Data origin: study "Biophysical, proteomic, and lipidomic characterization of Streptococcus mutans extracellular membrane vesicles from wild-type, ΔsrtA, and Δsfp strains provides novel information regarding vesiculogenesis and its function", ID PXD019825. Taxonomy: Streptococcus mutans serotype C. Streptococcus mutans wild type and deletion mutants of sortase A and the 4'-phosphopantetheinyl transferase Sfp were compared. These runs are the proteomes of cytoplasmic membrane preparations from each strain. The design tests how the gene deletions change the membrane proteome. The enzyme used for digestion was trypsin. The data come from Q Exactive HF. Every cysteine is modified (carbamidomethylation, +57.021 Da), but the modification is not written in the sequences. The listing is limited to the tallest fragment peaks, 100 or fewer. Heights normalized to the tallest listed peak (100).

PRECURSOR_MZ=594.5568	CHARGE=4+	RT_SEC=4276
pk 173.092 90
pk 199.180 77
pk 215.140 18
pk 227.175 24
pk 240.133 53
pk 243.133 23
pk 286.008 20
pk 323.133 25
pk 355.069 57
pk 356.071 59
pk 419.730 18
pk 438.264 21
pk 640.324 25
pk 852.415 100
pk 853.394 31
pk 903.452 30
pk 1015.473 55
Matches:
1. LLETQLEYIEKYPDSDYKK, 0.90
Elemental formula: C109H167N23O36; Theoretical neutral mass: 2374.1944 Da; Share of listed intensity explained: 51%; Bonds covered: 5 of 18; Observed mass: 2374.198 Da; Order taken from the database: E3-K11, P13-D14, S15-D16, Y17-K19
Fragment matches: y3 = 438.264, y5 = 640.324, y7 = 852.415, y8 = 1015.473, b2 = 227.175, b15-NH3++ = 903.452, a2 = 199.180, internal LE-CO = 215.140, internal LE = 243.133